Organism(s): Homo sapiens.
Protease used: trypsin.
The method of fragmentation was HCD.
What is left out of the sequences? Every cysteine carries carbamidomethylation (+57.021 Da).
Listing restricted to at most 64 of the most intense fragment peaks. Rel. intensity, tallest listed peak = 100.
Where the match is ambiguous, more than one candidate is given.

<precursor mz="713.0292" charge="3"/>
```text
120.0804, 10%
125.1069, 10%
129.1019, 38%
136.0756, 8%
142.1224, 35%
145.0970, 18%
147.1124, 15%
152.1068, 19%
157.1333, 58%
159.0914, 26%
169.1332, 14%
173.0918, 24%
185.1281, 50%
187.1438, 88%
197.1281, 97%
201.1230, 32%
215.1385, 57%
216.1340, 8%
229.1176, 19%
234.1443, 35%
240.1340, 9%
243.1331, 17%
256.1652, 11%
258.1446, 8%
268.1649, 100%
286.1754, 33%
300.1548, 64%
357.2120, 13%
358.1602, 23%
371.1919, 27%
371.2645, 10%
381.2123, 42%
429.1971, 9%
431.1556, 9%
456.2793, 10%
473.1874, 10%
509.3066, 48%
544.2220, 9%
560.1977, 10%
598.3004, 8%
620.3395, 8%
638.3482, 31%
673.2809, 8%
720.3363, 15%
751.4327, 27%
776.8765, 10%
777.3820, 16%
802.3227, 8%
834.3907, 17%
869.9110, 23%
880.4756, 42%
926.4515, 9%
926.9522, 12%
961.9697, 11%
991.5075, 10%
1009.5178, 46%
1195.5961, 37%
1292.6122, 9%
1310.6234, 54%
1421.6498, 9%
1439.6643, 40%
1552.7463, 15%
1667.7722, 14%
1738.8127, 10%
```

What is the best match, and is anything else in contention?
LTALADLEDWEELEKFSK
Estimated probability: 0.99
Other candidates: none

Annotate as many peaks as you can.
268.1649 = b3-18, 197.1281 = b2-18, 187.1438 = a2, 300.1548 = int. LAD, 157.1333 = int. AL-28, 215.1385 = b2, 1310.6234 = y10, 185.1281 = int. AL, 509.3066 = y4, 1009.5178 = y8, 381.2123 = y3, 880.4756 = y7, 1439.6643 = y11, 129.1019 = y1-18, 1195.5961 = y9, 234.1443 = y2, 286.1754 = b3, 201.1230 = int. DL-28, 638.3482 = y5, 371.1919 = int. ALAD, 751.4327 = y6, 159.0914 = imm(W), 173.0918 = int. TA, 358.1602 = int. DLE, 869.9110 = y14^2, 229.1176 = int. DL, 145.0970 = int. TA-28, 834.3907 = y13^2, 243.1331 = int. LE, 777.3820 = y12^2 iso1, 1552.7463 = y12, 147.1124 = y1, 720.3363 = y11^2, 1667.7722 = y13, 357.2120 = int. TALA, 926.9522 = y15^2 iso1, 961.9697 = y16^2, 256.1652 = int. ALA, 776.8765 = y12^2, 560.1977 = int. EDWE, 991.5075 = y8-18, 120.0804 = imm(F), 473.1874 = int. DLED, 1738.8127 = y14, 429.1971 = int. ADLE, 240.1340 = int. EK-18, 431.1556 = int. EDW, 926.4515 = y15^2, 1421.6498 = y11-18, 1292.6122 = y10-18, 620.3395 = y5-18, 598.3004 = y9^2, 216.1340 = y2-18, 258.1446 = int. EK

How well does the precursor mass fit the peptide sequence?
+1.5 ppm, based on a calculated m/z of 713.0282.

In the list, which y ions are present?
y1, y2, y3, y4, y5, y6, y7, y8, y9, y10, y11, y12, y13, y14, y15 and y16.

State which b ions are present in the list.
b2 and b3.